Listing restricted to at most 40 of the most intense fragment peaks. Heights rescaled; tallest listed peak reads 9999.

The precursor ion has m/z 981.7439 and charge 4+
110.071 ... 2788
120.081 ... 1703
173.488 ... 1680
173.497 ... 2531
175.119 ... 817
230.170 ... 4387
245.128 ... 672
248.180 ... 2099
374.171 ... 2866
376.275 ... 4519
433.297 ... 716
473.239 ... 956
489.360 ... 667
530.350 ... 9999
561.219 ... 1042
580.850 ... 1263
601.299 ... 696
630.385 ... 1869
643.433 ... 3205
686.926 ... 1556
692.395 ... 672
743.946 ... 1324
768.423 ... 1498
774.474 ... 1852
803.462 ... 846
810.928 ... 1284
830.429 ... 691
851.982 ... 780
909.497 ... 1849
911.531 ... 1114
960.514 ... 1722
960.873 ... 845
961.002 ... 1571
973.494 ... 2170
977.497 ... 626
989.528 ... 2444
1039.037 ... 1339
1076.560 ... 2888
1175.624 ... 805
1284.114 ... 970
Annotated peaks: 530.35 [y3], 376.28 [y1], 230.17 [tag ion], 643.43 [y4], 110.07 [H immonium], 630.39 [b7^2], 774.47 [y5], 909.50 [b12^2], 120.08 [F immonium], 686.93 [b8^2], 1039.04 [b15^2], 743.95 [b9^2], 580.85 [b6^2], 911.53 [y6], 1284.11 [b20^2], 851.98 [b11^2], 433.30 [y2], 977.50 [precursor-NH3^4]
Proposed sequence: [+229.1629]-TETIK[+229.1629]EVINSEDGSDC[+57.0215]GGTDVEFAHMLPGK[+229.1629]
Probability: 90%
Modified residues: a TMT 6/10/11-plex tag on the N-terminus, a TMT 6/10/11-plex tag on K5, carbamidomethylation on C16 and a TMT 6/10/11-plex tag on K30
Elemental formula: C159[13C]12H274N39[15N]3O58S2
Precursor mass error: -1.8 ppm
Intensity explained: 57%
Backbone bonds with an ion: 14 of 29
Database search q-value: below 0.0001
Order taken from the database: T1-E6, S10-E11, G13-D15, C16-D20, V21-A24

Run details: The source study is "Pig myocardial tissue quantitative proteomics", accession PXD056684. Species of origin: Sus scrofa domesticus. Recorded for this sample: strain: Large White; material: myocardial tissue. Proteolysis: trypsin. The instrument was Orbitrap Fusion, and the fragmentation method was HCD.